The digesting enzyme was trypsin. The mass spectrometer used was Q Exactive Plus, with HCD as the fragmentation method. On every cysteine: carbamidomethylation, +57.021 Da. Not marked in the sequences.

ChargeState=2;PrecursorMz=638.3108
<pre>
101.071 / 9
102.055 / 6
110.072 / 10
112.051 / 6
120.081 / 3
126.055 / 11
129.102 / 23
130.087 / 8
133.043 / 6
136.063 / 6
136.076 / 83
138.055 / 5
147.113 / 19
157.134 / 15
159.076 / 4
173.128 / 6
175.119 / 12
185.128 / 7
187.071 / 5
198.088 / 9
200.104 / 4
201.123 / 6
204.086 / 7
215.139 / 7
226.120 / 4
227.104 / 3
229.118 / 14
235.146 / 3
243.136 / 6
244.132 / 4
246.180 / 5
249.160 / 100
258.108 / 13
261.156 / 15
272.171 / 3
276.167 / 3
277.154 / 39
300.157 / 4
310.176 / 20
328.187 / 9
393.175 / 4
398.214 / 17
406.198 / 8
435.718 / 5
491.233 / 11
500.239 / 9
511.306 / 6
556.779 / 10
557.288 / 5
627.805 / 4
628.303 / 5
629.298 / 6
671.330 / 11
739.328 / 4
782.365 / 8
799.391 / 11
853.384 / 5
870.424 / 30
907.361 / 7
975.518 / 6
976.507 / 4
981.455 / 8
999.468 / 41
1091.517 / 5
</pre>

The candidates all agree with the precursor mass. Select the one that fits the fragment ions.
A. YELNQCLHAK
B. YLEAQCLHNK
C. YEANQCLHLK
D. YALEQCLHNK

Option B.

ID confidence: 99%
Explained peaks:
a2	249.160
imm(Y)	136.076
y8	999.468
b2	277.154
y7	870.424
y1-H2O	129.102
y1	147.113
y3	398.214
y2	261.156
y8-H2O 2+	491.233
y6	799.391
y5	671.330
y9 2+	556.779
imm(H)	110.072
imm(Q)	101.071
y8 2+	500.239
b3	406.198
y1-NH3	130.087
y8-H2O	981.455
y6-NH3	782.365
internal LE-CO	215.139
imm(C(cam))	133.043
imm(E)	102.055
internal LE	243.136
y7 2+	435.718
internal AQ	200.104
y2-NH3	244.132